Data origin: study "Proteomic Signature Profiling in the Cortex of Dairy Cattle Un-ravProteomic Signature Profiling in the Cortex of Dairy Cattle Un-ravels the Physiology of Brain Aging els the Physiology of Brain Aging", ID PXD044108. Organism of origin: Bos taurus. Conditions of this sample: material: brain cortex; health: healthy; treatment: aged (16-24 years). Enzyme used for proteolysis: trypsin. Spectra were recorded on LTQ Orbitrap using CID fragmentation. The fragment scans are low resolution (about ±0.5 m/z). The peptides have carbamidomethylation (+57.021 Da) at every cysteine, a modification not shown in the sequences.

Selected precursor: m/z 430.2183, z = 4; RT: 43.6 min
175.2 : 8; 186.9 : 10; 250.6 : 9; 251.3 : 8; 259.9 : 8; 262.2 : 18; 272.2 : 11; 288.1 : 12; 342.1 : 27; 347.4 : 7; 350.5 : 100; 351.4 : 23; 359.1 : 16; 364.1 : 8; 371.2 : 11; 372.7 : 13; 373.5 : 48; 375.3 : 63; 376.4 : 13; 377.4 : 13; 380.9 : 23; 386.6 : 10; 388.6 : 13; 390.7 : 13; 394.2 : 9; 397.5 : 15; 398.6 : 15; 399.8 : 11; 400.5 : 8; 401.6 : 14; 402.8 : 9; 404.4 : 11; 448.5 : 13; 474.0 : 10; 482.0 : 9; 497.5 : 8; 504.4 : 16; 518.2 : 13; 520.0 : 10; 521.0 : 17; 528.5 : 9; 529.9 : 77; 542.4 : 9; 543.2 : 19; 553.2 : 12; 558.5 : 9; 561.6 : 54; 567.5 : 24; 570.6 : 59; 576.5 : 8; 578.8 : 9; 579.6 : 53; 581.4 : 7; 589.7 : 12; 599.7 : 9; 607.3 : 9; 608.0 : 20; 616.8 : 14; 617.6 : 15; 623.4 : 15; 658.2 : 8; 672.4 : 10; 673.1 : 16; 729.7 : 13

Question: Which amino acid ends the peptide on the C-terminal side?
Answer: R = arginine.

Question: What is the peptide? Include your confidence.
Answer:
1) QEKGGSRGEEVGELSR, 0.99

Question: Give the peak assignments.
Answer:
175.2  y1
262.2  y2
375.3  y3
376.4  y3+i
504.4  y4
529.9  b10^2
561.6  y5
570.6  b11-H2O^2
579.6  b11^2
608.0  b12^2
672.4  b13^2

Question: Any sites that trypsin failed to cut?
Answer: Yes; the enzyme missed 2, after K3 and R7.